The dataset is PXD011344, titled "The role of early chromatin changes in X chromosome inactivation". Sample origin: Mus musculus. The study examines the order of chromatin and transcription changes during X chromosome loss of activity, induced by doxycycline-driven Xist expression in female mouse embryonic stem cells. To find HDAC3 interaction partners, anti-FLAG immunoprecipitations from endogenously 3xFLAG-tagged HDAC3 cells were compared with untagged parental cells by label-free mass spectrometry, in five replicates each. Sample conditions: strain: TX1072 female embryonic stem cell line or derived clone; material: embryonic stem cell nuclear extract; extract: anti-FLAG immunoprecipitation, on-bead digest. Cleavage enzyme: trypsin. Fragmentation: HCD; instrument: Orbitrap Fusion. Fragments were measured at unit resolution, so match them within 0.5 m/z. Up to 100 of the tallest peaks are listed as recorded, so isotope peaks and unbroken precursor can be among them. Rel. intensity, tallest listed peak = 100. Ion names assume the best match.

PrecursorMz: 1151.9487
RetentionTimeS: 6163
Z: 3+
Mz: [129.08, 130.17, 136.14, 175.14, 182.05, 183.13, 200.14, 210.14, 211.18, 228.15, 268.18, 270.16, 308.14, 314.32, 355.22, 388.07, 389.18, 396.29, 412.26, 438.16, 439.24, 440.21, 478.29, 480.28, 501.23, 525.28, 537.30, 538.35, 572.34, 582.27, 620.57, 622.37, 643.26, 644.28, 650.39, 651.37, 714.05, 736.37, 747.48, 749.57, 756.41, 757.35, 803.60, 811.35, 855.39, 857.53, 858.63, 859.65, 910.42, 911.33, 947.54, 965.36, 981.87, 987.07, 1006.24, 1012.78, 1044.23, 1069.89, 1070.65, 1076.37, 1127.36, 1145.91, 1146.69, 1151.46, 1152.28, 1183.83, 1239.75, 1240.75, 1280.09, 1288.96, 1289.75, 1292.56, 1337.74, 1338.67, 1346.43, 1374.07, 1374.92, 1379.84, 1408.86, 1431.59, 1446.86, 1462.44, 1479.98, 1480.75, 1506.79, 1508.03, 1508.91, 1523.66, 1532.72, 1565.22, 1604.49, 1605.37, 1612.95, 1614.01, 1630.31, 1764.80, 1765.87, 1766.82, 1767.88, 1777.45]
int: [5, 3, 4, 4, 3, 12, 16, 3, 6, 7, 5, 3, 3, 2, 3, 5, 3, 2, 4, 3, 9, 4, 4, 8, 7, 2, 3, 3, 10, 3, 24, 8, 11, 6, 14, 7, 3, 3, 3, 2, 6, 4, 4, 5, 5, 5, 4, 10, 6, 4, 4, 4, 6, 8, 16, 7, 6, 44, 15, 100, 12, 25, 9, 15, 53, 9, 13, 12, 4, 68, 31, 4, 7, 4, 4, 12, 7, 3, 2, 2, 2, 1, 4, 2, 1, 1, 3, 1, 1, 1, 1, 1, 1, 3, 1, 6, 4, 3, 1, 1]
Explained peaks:
y1: 175.14
y6: 857.53
y10: 1239.75
y10++: 620.57
y17+++: 643.26
y18++: 1012.78
y20++: 1069.89
y22++: 1183.83
y24++: 1288.96
y26++: 1374.07
y28++: 1479.98
y31+++: 1076.37
b2: 228.15
b4: 438.16
b9++: 439.24
y2-H2O: 270.16
y11-NH3: 1337.74
b2-H2O: 210.14
b2-NH3: 211.18
b3-NH3: 308.14
b5-NH3: 478.29
a2: 200.14
y21++ or b24-H2O++: 1127.36
precursor-H2O+++: 1145.91
immonium Y: 136.14
y10 M+1: 1240.75
y11-NH3 M+1: 1338.67
Hits:
#1 QVPLGPDGLPLLDGGPPLGSFADGPLDRHYLLR via the M+1 peak (confidence 0.35)
#2 another sequence or form (confidence 0.65)
Observed mass: 3452.824 Da (M+1 peak)